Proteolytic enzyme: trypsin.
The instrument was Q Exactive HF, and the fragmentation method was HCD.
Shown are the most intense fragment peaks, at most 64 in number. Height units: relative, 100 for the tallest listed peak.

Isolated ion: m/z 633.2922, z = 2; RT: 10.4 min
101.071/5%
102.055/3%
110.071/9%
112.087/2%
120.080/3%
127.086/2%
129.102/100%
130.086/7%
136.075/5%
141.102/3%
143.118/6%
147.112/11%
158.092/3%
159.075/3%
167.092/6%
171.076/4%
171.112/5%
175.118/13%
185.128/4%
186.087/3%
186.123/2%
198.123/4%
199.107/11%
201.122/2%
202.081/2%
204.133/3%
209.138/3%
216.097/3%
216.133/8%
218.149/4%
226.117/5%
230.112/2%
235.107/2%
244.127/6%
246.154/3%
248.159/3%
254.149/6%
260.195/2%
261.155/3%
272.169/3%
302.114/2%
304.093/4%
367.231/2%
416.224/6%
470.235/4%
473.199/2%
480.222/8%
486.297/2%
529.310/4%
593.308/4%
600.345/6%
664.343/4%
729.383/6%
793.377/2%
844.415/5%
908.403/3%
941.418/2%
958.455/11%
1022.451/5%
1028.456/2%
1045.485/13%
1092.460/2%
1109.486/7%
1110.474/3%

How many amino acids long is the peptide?
11 residues.

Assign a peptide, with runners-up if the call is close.
(+57.02)-VSNDEAISM(+15.99)AR (strong)

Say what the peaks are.
y1 175.118
y2 246.154
y4 480.222
y5 593.308
y6 664.343
y7 793.377
y8 908.403
y9 1022.451
y10 1109.486
b2 244.127
b4 473.199
y1-NH3 158.092
y4-CH4SO 416.224
y5-CH4SO 529.310
y6-CH4SO 600.345
y7-CH4SO 729.383
y8-CH4SO 844.415
y9-CH4SO 958.455
y10-CH4SO 1045.485
y10-NH3 1092.460
b2-H2O 226.117
a1 129.102
a2 216.133
int. AI 185.128
int. IS 201.122
int. SN 202.081
immonium E 102.055
immonium R-NH3 112.087

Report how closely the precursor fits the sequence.
Referenced to the computed m/z of 633.2932, the error is -1.5 ppm.

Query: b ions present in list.
b2 and b4.